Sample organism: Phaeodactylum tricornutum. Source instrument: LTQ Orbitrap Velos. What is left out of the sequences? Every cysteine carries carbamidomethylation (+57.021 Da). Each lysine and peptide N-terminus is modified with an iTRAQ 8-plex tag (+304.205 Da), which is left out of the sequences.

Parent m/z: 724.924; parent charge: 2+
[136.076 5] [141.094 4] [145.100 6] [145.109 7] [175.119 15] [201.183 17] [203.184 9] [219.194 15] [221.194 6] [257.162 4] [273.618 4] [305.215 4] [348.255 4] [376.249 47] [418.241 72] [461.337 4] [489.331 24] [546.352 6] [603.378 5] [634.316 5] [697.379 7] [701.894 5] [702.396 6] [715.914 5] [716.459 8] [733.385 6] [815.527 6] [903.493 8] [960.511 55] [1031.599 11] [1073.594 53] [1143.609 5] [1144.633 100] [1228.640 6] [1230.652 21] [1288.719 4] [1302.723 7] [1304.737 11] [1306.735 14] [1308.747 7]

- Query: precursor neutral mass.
  It is 1447.833 Da, since (m/z − 1.00728) × 2 gives that value.

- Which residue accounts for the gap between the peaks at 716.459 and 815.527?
  Observed 99.068, residue mass 99.068, matched to valine (V).

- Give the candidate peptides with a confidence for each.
  AIGGLVTDGSVR
Conf.: 99%

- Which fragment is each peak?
  175.119 y1, 418.241 y4, 634.316 y6, 733.385 y7, 903.493 y9, 960.511 y10, 1073.594 y11, 376.249 b1, 489.331 b2, 546.352 b3, 603.378 b4, 716.459 b5, 815.527 b6, 1031.599 b8, 257.162 y2-NH3, 348.255 a1, 461.337 a2, 715.914 precursor-H2O++, 305.215 intact tag